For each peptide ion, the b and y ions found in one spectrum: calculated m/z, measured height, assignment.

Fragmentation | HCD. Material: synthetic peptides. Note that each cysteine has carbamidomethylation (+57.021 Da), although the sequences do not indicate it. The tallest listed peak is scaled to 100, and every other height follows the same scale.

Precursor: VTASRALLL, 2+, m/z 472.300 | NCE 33
132.102 24 y1
201.123 22 b2
245.186 17 y2
293.669 3 b6++
515.294 3 b5
585.408 3 y5
586.331 7 b6
672.440 21 y6
699.415 31 b7
743.477 100 y7
812.499 18 b8
844.525 64 y8

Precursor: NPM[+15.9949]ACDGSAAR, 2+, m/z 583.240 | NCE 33
175.119 20 y1
212.103 10 b2
359.138 11 b3
430.175 8 b4
461.247 37 y5
526.218 79 y10++
576.274 33 y6
736.304 53 y7
807.341 100 y8
954.377 15 y9

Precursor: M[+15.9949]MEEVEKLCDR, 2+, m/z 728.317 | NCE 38
175.119 75 y1
279.083 54 b2
290.146 11 y2
346.181 2 y5++
408.126 44 b3
450.177 42 y3
460.237 3 y7++
524.758 3 y8++
537.168 16 b4
563.261 65 y4
589.280 7 y9++
654.800 6 y10++
691.356 77 y5
820.398 100 y6
919.467 68 y7
1048.509 70 y8
1177.552 69 y9
1308.592 10 y10

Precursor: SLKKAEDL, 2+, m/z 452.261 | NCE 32
132.102 27 y1
201.123 31 b2
247.129 22 y2
352.203 12 y6++
376.171 2 y3
386.714 28 b7++
408.745 19 y7++
528.350 8 b5
575.304 31 y5
657.393 17 b6
703.398 100 y6
772.420 14 b7
816.483 3 y7

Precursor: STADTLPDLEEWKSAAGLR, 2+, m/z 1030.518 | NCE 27
375.151 6 b4
416.262 2 y4
476.199 10 b5
574.331 6 y6
589.283 8 b6
702.426 4 y7
736.381 46 y13++
792.923 10 y14++
843.446 10 y15++
888.505 6 y8
900.960 6 y16++
936.479 4 y17++
1017.548 6 y9
1146.590 8 y10
1259.674 8 y11
1374.701 6 y12
1471.754 100 y13
1584.838 6 y14

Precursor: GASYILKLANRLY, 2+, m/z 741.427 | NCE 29
216.098 20 b3
379.161 30 b4
439.266 14 y7++
492.245 45 b5
495.808 14 y8++
552.350 18 y9++
565.309 16 y4
594.348 29 b11++
605.329 17 b6
633.882 22 y10++
636.346 59 y5
650.890 17 b12++
677.398 24 y11++
733.424 8 b7
749.430 85 y6
846.508 27 b8
877.525 100 y7
990.609 95 y8
1103.693 34 y9

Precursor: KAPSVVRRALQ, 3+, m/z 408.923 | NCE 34
147.076 5 y1
200.139 2 b2
369.735 1 b7++
421.272 2 y7++
464.788 9 y8++
487.299 2 y4
513.314 100 y9++
548.833 66 y10++

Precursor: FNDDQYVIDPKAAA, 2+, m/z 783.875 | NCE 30
161.092 2 y2
232.129 1 y3
262.119 17 b2
343.198 2 y7++
360.224 6 y4
377.146 9 b3
457.277 100 y5
492.173 11 b4
572.304 19 y6
620.231 8 b5
685.388 15 y7
703.833 1 b12++
783.294 3 b6
784.456 31 y8
882.363 6 b7
947.520 14 y9
995.447 2 b8
1075.578 2 y10
1110.474 2 b9
1190.605 2 y11
1305.632 7 y12

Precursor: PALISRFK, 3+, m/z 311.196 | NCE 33
147.113 12 y1
169.097 27 b2
282.181 8 b3
294.181 14 y2
319.703 1 b6++
325.703 5 y5++
382.245 3 y6++
450.282 5 y3
537.314 100 y4
650.398 99 y5
763.482 9 y6

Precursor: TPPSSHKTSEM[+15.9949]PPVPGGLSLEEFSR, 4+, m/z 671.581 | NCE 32
175.119 20 y1
199.108 20 b2
262.151 11 y2
390.698 3 y6++
400.517 4 b11+++
409.219 24 y3
432.868 6 b12+++
434.214 2 y7++
465.219 2 b13+++
498.242 3 b14+++
526.754 3 b10++
538.262 50 y4
596.304 31 y11++
600.272 16 b11++
606.301 4 b18+++
607.283 3 b6
635.312 7 b19+++
648.798 10 b12++
667.305 100 y5
697.324 8 b13++
735.378 4 b7
742.891 3 y14++
746.859 76 b14++
780.389 37 y6
823.896 6 b16++
836.426 4 b8
852.406 34 b17++
861.423 2 y24+++
867.421 62 y7
908.949 6 b18++
952.465 5 b19++
980.505 3 y8
1037.526 6 y9
1073.528 2 b21++
1094.548 12 y10
1191.600 14 y11
1199.536 8 b11
1492.710 5 b14

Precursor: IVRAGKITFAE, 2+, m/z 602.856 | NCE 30
148.060 62 y1
213.160 20 b2
219.098 66 y2
313.211 4 b6++
366.166 30 y3
369.753 8 b7++
420.277 28 b8++
440.298 7 b4
467.214 18 y4
493.811 82 b9++
496.780 6 y9++
497.319 12 b5
529.329 100 b10++
546.314 6 y10++
625.414 57 b6
738.498 68 b7
839.546 43 b8
986.615 18 b9
992.552 8 y9

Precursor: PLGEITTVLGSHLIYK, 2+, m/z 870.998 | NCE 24
147.113 9 y1
211.144 14 b2
268.166 6 b3
310.176 53 y2
397.208 62 b4
423.260 22 y3
510.292 57 b5
536.344 8 y4
611.340 28 b6
659.872 15 b13++
673.403 12 y5
712.388 18 b7
716.414 21 b14++
760.435 15 y6
765.930 53 y14++
797.946 29 b15++
811.456 34 b8
817.457 94 y7
822.472 13 y15++
924.540 32 b9
930.541 100 y8
981.562 7 b10
1029.609 33 y9
1068.594 2 b11
1130.657 33 y10
1205.652 7 b12
1231.704 70 y11
1318.737 14 b13
1344.789 31 y12
1431.821 29 b14
1473.831 2 y13
1530.853 11 y14
1594.884 2 b15

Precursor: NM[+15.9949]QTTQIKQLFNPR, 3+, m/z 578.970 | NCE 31
175.119 11 y1
262.086 50 b2
267.145 3 y4++
272.172 24 y2
386.215 21 y3
390.144 5 b3
451.764 29 y7++
491.192 3 b4
508.306 16 y8++
533.283 66 y4
545.271 3 b9++
572.335 11 y9++
622.859 47 y10++
646.367 55 y5
673.383 100 y11++
737.412 79 y12++
774.426 74 y6
780.896 66 b13++
810.930 8 y13++
833.382 3 b7
902.521 29 y7
1015.605 8 y8
1244.711 3 y10